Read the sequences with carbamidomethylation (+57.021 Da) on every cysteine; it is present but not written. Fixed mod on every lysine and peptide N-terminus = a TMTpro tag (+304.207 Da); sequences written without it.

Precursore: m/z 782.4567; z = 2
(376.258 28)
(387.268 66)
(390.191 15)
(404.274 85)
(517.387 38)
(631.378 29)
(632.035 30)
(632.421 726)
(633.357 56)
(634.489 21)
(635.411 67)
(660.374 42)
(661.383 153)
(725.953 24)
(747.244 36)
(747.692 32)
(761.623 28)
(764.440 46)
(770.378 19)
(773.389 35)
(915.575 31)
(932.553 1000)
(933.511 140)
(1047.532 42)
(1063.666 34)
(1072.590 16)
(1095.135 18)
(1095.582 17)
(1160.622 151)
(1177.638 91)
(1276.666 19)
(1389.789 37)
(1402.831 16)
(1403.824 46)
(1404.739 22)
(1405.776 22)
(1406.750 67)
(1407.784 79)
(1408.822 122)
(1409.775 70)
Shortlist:
1) VLDPSVFDVLR: 0.99
Chemical formula: C66[13C]7H119N15[15N]2O20
Precursor error: -0.3 ppm
Matched intensity: 44%
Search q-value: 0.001
From protein: UTP--glucose-1-phosphate uridylyltransferase (KY5_3383c, A0A291Q9L7)
Location: 217-227
Taxon: Streptomyces formicae
Observed mass: 1562.899 Da
Order not fixed by the main ion series: P4-V6, F7-D8
Fragment matches: y3 = 387.268, y8 = 932.553, y9 = 1047.532, y10 = 1160.622, b1 = 404.274, b2 = 517.387, b6 = 915.575, b8 = 1177.638, b9 = 1276.666, b10 = 1389.789, y5-H2O = 631.378

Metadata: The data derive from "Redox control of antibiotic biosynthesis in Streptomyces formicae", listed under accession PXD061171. Species sampled: Streptomyces formicae. The sample: material: whole-cell biomass; medium: SFM agar; time: 5 days growth. Proteins were digested with trypsin. The measurements used Orbitrap Eclipse as the mass spectrometer and CID for fragmentation.